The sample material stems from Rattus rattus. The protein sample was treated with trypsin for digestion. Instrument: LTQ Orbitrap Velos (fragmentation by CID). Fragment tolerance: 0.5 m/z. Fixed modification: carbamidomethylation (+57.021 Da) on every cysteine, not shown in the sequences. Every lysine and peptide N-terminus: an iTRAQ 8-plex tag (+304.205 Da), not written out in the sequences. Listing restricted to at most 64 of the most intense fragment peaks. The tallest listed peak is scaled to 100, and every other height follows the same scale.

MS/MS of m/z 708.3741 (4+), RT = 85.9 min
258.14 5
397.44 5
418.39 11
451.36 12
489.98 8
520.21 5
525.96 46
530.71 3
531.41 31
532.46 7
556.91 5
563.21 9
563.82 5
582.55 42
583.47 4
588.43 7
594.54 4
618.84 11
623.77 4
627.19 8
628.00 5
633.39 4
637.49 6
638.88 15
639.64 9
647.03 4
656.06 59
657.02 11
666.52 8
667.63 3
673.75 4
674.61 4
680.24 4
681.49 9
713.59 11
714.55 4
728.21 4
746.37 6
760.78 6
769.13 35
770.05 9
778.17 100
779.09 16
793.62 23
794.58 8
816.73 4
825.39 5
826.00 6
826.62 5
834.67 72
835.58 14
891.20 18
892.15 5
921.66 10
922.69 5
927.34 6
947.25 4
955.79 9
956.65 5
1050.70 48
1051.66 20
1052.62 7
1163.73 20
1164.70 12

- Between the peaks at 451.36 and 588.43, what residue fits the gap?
  The step is 137.07; histidine (H) has residue mass 137.06 and matches it.

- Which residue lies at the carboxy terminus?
  Lysine, K.

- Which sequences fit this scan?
  LLYVQELLEDGQM[+15.9949]DQFHK - confident, 99%

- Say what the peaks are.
  m/z 418.39: b1
m/z 451.36: y1
m/z 489.98: y5++
m/z 525.96: b6++
m/z 531.41: b2
m/z 532.46: b2 13C
m/z 582.55: b7++
m/z 588.43: y2
m/z 656.06: y8++
m/z 666.52: a3
m/z 713.59: y9++
m/z 769.13: y10-H2O++
m/z 778.17: y10++
m/z 793.62: b4
m/z 794.58: b4 13C
m/z 834.67: y11++
m/z 891.20: y12++
m/z 921.66: b5
m/z 922.69: b5 13C
m/z 955.79: y13++
m/z 1050.70: b6
m/z 1051.66: b6 13C
m/z 1163.73: b7
m/z 1164.70: b7 13C

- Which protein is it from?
  Actin-related protein 5 (Actr5, D3ZAQ1, Rattus norvegicus), residues 327 to 344.

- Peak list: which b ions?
  b1, b2, b4, b5, b6 and b7.

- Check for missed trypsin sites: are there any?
  Missed sites: 0.

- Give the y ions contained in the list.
  y1, y2, y5, y8, y9, y10, y11, y12 and y13.